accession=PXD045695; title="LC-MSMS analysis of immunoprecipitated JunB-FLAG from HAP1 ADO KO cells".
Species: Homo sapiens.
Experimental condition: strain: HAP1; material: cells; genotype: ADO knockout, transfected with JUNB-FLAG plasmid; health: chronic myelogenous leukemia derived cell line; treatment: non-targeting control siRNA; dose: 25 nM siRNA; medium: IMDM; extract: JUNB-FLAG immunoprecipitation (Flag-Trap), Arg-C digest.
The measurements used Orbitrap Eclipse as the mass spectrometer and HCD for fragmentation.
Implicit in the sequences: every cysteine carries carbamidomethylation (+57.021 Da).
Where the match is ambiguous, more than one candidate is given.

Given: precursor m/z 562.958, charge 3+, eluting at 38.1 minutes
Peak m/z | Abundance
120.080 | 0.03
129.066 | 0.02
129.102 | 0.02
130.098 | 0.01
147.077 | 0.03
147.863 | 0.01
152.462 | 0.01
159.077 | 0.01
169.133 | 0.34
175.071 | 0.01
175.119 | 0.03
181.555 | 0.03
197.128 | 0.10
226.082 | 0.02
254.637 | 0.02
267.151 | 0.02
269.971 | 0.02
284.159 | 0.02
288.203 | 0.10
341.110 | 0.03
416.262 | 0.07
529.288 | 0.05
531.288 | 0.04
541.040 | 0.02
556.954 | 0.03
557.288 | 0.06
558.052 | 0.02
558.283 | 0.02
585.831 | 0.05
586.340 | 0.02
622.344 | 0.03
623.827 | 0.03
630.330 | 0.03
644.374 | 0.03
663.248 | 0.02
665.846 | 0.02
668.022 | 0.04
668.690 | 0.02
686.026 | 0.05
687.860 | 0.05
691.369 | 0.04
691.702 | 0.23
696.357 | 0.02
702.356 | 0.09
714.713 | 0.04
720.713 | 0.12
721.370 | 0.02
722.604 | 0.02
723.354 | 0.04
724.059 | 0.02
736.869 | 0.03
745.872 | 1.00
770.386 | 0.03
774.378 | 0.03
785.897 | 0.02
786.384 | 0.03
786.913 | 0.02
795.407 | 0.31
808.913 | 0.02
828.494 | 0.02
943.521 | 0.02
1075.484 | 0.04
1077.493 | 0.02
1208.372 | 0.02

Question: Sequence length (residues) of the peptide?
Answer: It contains 15 residues.

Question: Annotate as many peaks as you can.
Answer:
- y1, 175.119
- y2, 288.203
- y3, 416.262
- y4, 531.288
- y5, 644.374
- y7, 828.494
- y8, 943.521
- y11 2+, 622.344
- y12 2+, 702.356
- y13 2+, 745.872
- y14 2+, 795.407
- b2, 197.128
- b3, 284.159
- y13-H2O 2+, 736.869
- a2, 169.133
- precursor-H2O 3+, 556.954
- precursor-NH3 3+, 557.288

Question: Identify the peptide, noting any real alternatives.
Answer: PVSCSGRDALLDQIR [99%]

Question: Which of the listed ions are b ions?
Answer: b2 and b3.